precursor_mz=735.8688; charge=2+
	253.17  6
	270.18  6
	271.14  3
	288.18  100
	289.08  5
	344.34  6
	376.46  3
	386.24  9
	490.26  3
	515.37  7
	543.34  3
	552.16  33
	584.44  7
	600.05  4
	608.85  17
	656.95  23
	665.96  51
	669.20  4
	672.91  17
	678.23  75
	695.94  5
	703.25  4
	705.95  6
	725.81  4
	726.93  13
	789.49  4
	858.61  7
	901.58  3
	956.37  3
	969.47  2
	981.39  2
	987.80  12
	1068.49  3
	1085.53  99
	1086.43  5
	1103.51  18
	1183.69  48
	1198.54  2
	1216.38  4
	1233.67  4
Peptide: [TMT6plex]-RES[Phospho]WISDIR [very strong]
PTMs: a TMT 6/10/11-plex tag on the N-terminus and phosphorylation on S3
Molecular formula: C58[13C]4H101N17[15N]O21P
Calculated monoisotopic mass: 1469.7231 Da
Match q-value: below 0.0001
Protein match: Coronin-7 (CORO7, P57737)
Residues: 19-27
Protein's organism: Homo sapiens
Observed mass: 1469.723 Da
Order not shown by the fragments: W4-I5, S6-D7, I8-R9
Ion assignments: y2-H2O at 270.18; y2 at 288.18; y4 at 490.26; b2 at 515.37; b3-H3PO4 at 584.44; b8-H3PO4++ at 600.05; precursor-H2O++ at 726.93; y6 at 789.49; y7-H3PO4 at 858.61; y7 at 956.37; b5 at 981.39; y8-H3PO4 at 987.80; y8 at 1085.53; y8 isotope at 1086.43; b7 at 1183.69; b8-H3PO4 at 1198.54

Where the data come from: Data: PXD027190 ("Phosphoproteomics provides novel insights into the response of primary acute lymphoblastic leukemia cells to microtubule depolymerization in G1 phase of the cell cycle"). Sample organism: Homo sapiens. Conditions of this sample: strain: ALL-5 primary acute lymphoblastic leukemia cells; material: cells (G1 phase, elutriated); health: acute lymphoblastic leukemia; medium: Iscove's Modified Dulbecco's Medium with supplements; extract: phosphopeptide enriched (TiO2 and Fe-NTA). Digestion of the proteins employed trypsin. Measurements were performed with Orbitrap Fusion Lumos as the instrument. The fragment scans are low resolution (about ±0.5 m/z).